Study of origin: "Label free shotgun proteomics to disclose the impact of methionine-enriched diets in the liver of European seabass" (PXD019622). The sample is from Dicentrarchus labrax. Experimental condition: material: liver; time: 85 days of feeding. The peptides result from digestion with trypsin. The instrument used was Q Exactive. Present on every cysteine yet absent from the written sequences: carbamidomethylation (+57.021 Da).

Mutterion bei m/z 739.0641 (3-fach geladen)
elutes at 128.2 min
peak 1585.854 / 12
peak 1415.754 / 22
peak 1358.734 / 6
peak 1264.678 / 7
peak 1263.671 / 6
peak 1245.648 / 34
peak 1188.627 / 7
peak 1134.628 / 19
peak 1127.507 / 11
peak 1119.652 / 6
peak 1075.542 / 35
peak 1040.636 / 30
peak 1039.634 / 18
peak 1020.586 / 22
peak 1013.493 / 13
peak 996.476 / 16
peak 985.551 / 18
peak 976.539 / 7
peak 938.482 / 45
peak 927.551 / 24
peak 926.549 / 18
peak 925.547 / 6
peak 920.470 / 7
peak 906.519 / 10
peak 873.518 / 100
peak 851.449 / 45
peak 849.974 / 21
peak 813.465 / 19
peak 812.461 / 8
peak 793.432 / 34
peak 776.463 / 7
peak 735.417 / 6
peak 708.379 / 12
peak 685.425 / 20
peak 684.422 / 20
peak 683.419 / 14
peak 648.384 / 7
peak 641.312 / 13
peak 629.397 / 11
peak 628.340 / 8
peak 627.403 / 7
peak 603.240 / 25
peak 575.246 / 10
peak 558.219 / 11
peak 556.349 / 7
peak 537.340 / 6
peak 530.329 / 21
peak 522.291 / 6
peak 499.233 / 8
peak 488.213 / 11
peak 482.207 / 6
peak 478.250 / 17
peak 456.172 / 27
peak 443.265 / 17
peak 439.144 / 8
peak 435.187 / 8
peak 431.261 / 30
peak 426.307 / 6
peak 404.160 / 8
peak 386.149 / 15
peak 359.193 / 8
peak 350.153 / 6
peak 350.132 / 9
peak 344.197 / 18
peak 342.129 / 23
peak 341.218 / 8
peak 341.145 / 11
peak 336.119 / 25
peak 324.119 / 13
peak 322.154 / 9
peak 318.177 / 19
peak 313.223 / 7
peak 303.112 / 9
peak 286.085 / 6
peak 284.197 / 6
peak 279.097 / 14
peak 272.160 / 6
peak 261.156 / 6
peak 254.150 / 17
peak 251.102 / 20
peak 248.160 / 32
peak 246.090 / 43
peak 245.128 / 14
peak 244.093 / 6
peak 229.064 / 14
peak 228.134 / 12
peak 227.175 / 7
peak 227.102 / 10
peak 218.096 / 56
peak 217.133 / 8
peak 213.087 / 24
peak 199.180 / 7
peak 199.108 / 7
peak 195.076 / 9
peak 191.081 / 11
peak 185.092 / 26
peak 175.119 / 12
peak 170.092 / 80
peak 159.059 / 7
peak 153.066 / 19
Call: NMGTLLGLGLGLHSPLYTETK [confident]
PTMs: none; Error: -0.6 ppm; Intensity explained: 36%; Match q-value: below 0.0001; Stretches of unproven order: N1-M2, G7-L8, P15-L16, T18-E19, T20-K21
Matched peaks:
218.096  a(2)
851.449  y(7)
938.482  y(8)
246.090  b(2)
1075.542  y(9)
793.432  y(15)^2
1245.648  y(11)
248.160  y(2)
1415.754  y(13)
849.974  y(16)^2
985.551  y(19)^2
254.150  internal-GTL-18
478.250  y(4)
386.149  b(4)-18
229.064  b(2)-17
641.312  y(5)
228.134  internal-GLG
1585.854  y(15)
708.379  y(13)^2
906.519  y(17)^2
303.112  b(3)
359.193  y(3)-18
404.160  b(4)
499.233  b(5)-18
341.218  internal-LGLG
1188.627  y(10)
976.539  y(19)-18^2
920.470  y(8)-18
1358.734  y(12)
272.160  internal-GTL
286.085  b(3)-17
284.197  internal-LLG
Probable co-eluting peptide: DPENFPFVVLGNK (2+, m/z 738.38): b(2) 213.087, y(2) 261.156, y(3) 318.177, b(3) 342.129, y(4) 431.261, b(4) 456.172, y(5) 530.329, b(5) 603.240, y(6) 629.397, y(7) 776.463, y(8) 873.518, y(9) 1020.586, y(10) 1134.628, y(11) 1263.671